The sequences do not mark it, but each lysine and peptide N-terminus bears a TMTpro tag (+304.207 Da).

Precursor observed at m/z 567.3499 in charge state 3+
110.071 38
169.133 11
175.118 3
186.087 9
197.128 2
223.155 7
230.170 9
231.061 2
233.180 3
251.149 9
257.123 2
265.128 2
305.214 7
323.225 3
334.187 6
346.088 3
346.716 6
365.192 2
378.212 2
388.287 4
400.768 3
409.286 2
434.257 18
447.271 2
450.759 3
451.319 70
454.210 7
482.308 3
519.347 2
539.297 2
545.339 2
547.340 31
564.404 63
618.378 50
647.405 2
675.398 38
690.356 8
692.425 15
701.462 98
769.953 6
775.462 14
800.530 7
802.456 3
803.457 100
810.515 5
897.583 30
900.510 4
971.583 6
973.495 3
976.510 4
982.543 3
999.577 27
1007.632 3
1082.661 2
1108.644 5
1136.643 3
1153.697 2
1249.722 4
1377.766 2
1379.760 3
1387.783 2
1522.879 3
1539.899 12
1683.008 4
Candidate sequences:
1) ELAGQPVHLK (very high)
Elemental formula: C65[13C]14H132N16[15N]4O20
Precursor error: +0.1 ppm
Share of listed intensity explained: 84%
Bonds covered: 9 of 9
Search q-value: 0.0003
Species: Mus musculus
Neutral mass: 1699.028 Da
Residues whose order the peaks leave open: none
Fragment matches:
mz,ion
110.071,imm(H)
169.133,internal-PV-CO
186.087,internal-GQ
197.128,internal-PV
223.155,internal-HL-CO
251.149,internal-HL
257.123,internal-AGQ
305.214,intact tag
334.187,internal-PVH
400.768,y4(2+)
434.257,b1
447.271,internal-PVHL
451.319,y1
519.347,a2
547.340,b2
564.404,y2
618.378,b3
647.405,a4
675.398,b4
701.462,y3
775.462,a5
800.530,y4
803.457,b5
897.583,y5
900.510,b6
971.583,a7
982.543,b7-NH3
999.577,b7
1082.661,y7
1108.644,a8
1136.643,b8
1153.697,y8
1249.722,b9

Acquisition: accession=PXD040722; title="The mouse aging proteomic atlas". The sample was taken from Mus musculus. Sample conditions: strain: C57BL/6J; genotype: wild type; mixed in run: ages 6, 15, 24 and 30 months. The digesting enzyme was trypsin. These spectra were measured on Orbitrap Fusion Lumos.